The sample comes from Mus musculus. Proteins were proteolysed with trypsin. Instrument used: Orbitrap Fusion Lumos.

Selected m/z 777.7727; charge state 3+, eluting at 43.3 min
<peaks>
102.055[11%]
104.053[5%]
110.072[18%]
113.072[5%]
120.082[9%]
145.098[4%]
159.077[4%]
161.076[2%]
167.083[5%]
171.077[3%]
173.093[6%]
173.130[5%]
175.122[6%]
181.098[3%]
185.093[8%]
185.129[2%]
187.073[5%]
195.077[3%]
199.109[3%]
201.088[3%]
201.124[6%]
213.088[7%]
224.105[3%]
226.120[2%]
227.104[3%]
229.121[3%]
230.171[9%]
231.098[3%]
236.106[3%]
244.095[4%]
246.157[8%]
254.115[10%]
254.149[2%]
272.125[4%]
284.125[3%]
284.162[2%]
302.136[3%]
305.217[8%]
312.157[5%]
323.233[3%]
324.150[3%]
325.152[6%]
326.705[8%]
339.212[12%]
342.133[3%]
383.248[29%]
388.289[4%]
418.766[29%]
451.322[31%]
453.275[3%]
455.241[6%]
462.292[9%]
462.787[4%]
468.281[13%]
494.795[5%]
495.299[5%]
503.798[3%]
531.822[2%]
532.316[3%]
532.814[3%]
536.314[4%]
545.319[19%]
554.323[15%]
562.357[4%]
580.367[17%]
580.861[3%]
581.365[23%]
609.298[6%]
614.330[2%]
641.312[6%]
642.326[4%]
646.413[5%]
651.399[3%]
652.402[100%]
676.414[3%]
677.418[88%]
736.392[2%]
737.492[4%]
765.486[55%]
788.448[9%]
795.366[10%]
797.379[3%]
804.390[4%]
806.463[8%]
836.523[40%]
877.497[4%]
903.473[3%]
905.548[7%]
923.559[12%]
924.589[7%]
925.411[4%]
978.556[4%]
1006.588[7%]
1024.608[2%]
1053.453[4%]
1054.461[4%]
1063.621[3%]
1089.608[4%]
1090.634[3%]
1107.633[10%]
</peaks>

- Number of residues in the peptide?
  Peptide length = 16 residues.

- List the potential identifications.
  [TMTpro]-YIAIASTTVETAEPEK[TMTpro]
Confidence: 0.99

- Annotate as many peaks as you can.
  451.322 y1 | 580.367 y2 | 677.418 y3 | 339.212 y3^2 | 806.463 y4 | 877.497 y5 | 978.556 y6 | 468.281 b1 | 581.365 b2 | 652.402 b3 | 765.486 b4 | 836.523 b5 | 923.559 b6 | 1024.608 b7 | 562.357 y2-18 | 788.448 y4-18 | 905.548 b6-18 | 1006.588 b7-18 | 1107.633 b8-18 | 737.492 a4 | 145.098 TA-28 internal | 159.077 AS internal | 173.093 TA internal | 173.130 TV-28 internal | 185.129 IA internal | 199.109 EP-28 internal | 201.088 AE internal | 201.124 TV internal | 213.088 ET-18 internal | 227.104 EP internal | 229.121 VE internal | 231.098 ET internal | 284.125 ETA-18 internal | 302.136 ETA internal | 102.055 imm E | 305.217 intact tag

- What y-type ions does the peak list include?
  y1, y2, y3, y4, y5 and y6.

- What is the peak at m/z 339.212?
  mz=339.212; ion=y3^2; description=the last 3 residues (PEK), charge 2+

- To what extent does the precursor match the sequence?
  Error +4.1 ppm vs. calculated m/z 777.7695.